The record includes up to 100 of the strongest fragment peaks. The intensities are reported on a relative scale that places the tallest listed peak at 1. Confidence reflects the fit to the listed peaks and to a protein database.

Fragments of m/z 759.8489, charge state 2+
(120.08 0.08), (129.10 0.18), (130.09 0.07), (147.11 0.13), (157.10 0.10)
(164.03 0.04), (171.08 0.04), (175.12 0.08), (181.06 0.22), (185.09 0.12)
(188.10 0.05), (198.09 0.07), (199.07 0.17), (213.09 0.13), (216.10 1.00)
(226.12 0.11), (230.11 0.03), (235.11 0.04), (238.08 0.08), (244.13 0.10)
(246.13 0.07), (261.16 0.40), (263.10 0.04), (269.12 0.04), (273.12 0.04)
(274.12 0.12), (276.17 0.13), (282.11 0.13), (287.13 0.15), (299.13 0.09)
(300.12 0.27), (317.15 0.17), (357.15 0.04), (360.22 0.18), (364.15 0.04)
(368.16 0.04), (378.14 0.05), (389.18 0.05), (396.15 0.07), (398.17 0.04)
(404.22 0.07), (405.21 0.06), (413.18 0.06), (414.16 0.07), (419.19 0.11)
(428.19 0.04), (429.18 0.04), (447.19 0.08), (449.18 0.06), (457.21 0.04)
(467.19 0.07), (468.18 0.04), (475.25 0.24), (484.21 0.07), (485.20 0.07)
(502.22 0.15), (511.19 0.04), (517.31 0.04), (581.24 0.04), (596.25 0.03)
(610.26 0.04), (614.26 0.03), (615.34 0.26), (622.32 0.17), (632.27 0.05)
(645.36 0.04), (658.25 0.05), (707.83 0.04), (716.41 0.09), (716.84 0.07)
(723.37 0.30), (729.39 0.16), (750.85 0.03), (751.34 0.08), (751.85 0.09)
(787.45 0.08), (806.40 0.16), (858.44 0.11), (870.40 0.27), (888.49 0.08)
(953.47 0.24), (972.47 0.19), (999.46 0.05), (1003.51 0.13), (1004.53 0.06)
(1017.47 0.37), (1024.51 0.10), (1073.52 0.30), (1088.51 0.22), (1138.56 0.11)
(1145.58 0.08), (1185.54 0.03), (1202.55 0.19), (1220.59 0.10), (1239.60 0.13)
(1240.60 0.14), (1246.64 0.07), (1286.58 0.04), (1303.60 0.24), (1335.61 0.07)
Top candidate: SQTNAFM(+15.99)TFDVNK
ID confidence: very high
Molecular formula: C65H99N17O23S
Theoretical neutral mass: 1517.6820 Da
Precursor mass error: +0.8 ppm
Explained intensity: 61%
Backbone bonds with an ion: 11 of 12
Ions assigned:
| m/z | ion |
|---|---|
| 147.11 | y1 |
| 261.16 | y2 |
| 360.22 | y3 |
| 475.25 | y4 |
| 622.32 | y5 |
| 723.37 | y6 |
| 870.40 | y7 |
| 1017.47 | y8 |
| 1088.51 | y9 |
| 1202.55 | y10 |
| 1303.60 | y11 |
| 216.10 | b2 |
| 317.15 | b3 |
| 502.22 | b5 |
| 129.10 | y1-H2O |
| 130.09 | y1-NH3 |
| 244.13 | y2-NH3 |
| 806.40 | y7-CH4SO |
| 953.47 | y8-CH4SO |
| 999.46 | y8-H2O |
| 1024.51 | y9-CH4SO |
| 1138.56 | y10-CH4SO |
| 1239.60 | y11-CH4SO |
| 1286.58 | y11-NH3 |
| 198.09 | b2-H2O |
| 199.07 | b2-NH3 |
| 299.13 | b3-H2O |
| 300.12 | b3-NH3 |
| 413.18 | b4-H2O |
| 414.16 | b4-NH3 |
| 484.21 | b5-H2O |
| 485.20 | b5-NH3 |
| 632.27 | b6-NH3 |
| 188.10 | a2 |
| 751.34 | parent-NH3++ |
| 230.11 | QT internal |
| 235.11 | FD-CO internal |
| 263.10 | FD internal |
| 269.12 | TNA-H2O internal |
| 287.13 | TNA internal |
| 364.15 | TFD internal |
| 511.19 | M(+15.99)TFD internal |
| 120.08 | imm(F) |
| 751.85 | parent-NH3++ 13C |
| 1240.60 | y11-CH4SO 13C |

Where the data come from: Sample species: Homo sapiens. MS2 fragmentation method: HCD.